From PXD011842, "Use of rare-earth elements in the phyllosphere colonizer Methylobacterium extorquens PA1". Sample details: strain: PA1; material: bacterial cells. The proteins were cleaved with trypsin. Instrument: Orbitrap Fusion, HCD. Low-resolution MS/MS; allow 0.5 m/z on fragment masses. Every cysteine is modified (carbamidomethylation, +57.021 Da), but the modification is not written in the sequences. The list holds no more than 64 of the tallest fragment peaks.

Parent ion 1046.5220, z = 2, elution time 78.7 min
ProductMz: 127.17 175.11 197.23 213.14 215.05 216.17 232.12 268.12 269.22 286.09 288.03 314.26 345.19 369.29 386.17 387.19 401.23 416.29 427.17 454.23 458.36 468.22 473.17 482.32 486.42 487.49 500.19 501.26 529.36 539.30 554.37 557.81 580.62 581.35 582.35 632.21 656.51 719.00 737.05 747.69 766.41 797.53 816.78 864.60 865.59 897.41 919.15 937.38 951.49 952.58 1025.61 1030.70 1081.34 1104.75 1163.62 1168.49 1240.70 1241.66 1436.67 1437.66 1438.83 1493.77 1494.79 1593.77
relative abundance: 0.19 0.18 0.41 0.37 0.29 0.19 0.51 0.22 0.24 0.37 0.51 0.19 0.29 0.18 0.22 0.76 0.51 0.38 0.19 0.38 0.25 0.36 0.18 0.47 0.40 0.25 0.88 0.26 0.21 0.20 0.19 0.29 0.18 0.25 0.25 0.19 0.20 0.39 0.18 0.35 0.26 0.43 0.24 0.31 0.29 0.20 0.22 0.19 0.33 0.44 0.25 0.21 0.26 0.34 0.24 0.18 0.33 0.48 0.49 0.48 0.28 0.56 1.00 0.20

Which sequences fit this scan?
LTADVVGPVCESGDYLALGR
Conf.: very strong

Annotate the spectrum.
m/z 175.11: y1
m/z 197.23: b2-H2O
m/z 215.05: b2
m/z 232.12: y2
m/z 268.12: b3-H2O
m/z 286.09: b3
m/z 345.19: y3
m/z 401.23: b4
m/z 416.29: y4
m/z 482.32: b5-H2O
m/z 500.19: b5
m/z 501.26: b5 M+1
m/z 529.36: y5
m/z 581.35: b6-H2O
m/z 582.35: b6-NH3
m/z 656.51: b7
m/z 719.00: y13 2+
m/z 747.69: y14 2+
m/z 864.60: y8
m/z 951.49: y9
m/z 1240.70: y11
m/z 1436.67: y13
m/z 1437.66: y13 M+1
m/z 1493.77: y14

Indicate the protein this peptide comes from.
Diaminopimelate decarboxylase (lysA, A0A1S1NZ40), residues 337 to 356.

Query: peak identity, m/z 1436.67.
The signal at m/z 1436.67 is annotated y13: the last 13 residues (PVCESGDYLALGR), charge 1+.